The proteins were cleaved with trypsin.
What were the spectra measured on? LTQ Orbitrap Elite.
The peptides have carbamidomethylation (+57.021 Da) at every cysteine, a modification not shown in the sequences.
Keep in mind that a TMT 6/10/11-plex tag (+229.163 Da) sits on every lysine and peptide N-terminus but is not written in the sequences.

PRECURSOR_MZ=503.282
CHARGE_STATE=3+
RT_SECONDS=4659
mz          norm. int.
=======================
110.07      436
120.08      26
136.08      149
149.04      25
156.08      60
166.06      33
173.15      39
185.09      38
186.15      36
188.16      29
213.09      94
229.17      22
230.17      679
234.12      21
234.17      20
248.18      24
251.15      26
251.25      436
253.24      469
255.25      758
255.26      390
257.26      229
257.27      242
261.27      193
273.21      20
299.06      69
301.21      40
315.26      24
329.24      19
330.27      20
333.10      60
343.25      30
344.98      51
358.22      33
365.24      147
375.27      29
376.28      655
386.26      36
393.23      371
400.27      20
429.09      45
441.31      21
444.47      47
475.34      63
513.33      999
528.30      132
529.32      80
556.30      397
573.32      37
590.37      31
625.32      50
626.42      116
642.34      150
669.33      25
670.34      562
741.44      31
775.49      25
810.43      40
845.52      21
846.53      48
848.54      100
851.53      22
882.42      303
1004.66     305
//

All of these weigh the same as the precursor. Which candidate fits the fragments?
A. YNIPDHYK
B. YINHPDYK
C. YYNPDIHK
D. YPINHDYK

Answer: C, YYNPDIHK.

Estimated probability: 99%
Explained peaks: y1 376.28, y2 513.33, y3 626.42, y4 741.44, b1 393.23, b2 556.30, b3 670.34, b5 882.42, a1 365.24, a2 528.30, a3 642.34, int. PD-CO 185.09, int. PD 213.09, int. IH 251.15, Imm-H 110.07, Imm-Y 136.08, intact tag 230.17